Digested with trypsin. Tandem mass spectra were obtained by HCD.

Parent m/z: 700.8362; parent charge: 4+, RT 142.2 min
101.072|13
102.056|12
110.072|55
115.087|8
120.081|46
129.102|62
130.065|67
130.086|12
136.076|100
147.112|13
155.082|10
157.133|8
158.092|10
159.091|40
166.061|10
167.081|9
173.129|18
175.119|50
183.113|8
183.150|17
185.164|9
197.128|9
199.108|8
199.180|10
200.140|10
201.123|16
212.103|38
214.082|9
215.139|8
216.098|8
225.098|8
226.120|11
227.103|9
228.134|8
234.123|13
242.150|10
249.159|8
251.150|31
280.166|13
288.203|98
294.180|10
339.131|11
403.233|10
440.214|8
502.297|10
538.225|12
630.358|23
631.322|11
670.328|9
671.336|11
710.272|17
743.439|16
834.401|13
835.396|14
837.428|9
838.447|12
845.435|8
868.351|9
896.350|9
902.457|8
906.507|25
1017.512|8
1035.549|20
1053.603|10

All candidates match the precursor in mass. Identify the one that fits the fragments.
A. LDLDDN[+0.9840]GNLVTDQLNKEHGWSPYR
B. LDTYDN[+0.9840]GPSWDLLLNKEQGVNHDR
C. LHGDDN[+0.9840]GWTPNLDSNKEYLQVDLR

C

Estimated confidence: 99%
What each peak is: 136.076 immonium Y, 288.203 y2, 110.072 immonium H, 175.119 y1, 159.091 immonium W, 212.103 b4++, 251.150 b2, 906.507 y7, 630.358 y5, 1035.549 y8, 710.272 b7, 743.439 y6, 101.072 immonium Q, 102.056 immonium E, 538.225 b5, 158.092 y1-NH3, 242.150 internal LQ, 502.297 y4, 403.233 y3, 200.140 internal NL-CO, 868.351 a8, 896.350 b8, 902.457 y15++, 199.108 internal TP, 228.134 internal NL, 440.214 internal PNLD, 845.435 y14-NH3++